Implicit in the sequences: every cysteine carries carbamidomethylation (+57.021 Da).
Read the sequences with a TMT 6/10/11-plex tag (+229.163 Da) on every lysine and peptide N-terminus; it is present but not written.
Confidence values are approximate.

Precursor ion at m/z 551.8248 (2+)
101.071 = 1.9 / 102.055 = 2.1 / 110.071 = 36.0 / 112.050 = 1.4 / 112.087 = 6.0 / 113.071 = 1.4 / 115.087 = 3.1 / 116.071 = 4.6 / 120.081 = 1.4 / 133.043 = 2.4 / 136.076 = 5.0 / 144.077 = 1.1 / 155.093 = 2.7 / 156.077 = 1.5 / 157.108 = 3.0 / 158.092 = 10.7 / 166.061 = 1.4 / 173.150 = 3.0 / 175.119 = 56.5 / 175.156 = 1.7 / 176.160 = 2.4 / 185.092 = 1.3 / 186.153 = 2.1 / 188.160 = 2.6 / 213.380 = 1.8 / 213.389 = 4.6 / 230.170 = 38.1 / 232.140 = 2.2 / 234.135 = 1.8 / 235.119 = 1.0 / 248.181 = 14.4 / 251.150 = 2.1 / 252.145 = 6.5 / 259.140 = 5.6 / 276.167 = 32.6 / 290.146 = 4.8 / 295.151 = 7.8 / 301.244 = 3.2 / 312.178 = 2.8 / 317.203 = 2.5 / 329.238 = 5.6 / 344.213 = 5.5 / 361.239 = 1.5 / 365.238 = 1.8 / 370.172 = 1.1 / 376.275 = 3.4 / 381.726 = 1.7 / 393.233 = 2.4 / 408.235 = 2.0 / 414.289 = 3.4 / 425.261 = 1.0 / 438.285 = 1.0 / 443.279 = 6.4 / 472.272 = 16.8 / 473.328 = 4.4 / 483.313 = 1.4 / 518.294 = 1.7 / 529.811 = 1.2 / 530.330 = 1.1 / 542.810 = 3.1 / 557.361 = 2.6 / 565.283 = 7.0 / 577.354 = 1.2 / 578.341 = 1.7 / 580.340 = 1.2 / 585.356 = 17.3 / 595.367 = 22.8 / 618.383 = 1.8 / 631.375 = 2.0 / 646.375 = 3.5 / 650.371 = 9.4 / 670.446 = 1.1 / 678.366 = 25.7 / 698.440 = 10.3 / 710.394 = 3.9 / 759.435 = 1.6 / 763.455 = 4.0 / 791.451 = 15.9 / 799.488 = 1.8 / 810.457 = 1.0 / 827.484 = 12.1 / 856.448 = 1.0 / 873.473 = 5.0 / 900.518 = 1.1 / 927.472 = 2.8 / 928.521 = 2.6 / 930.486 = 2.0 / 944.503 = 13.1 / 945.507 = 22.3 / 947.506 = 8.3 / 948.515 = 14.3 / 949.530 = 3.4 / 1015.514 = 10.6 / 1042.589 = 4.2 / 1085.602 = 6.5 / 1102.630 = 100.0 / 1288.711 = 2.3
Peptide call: NQLLETR
Est. probability: 98%
Other candidates: none in contention
Mods: only the fixed ones; Chemical formula: C44[13C]4H84N13[15N]O15; Theoretical neutral mass: 1101.6345 Da; Bond coverage: 6 of 6; Taxon: Homo sapiens; Measured neutral mass: 1101.635 Da; Order not shown by the fragments: none
Peaks accounted for: 101.071: imm Q; 102.055: imm E; 112.087: imm R-NH3; 157.108: y1-H2O; 158.092: y1-NH3; 175.119: y1; 230.170: whole tag; 259.140: y2-NH3; 276.167: y2; 344.213: b1; 472.272: b2; 518.294: y4; 557.361: a3; 585.356: b3; 631.375: y5; 670.446: a4; 698.440: b4; 759.435: y6; 799.488: a5; 810.457: b5-NH3; 827.484: b5

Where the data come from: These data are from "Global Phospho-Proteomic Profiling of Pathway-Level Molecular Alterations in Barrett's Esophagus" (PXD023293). The sample under study is from Homo sapiens. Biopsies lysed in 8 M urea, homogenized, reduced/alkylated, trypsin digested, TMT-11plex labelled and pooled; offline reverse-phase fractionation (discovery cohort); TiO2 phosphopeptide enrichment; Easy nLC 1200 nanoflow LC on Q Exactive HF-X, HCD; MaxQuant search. Recorded for this sample: material: esophageal biopsy; multiplexed: Barrett's esophagus, paired adjacent normal and non-Barrett's control biopsies. Proteolytic enzyme: trypsin. Instrument for these spectra: Q Exactive HF-X. Fragment peaks have been charge-reduced to 1+ wherever their charge could be determined.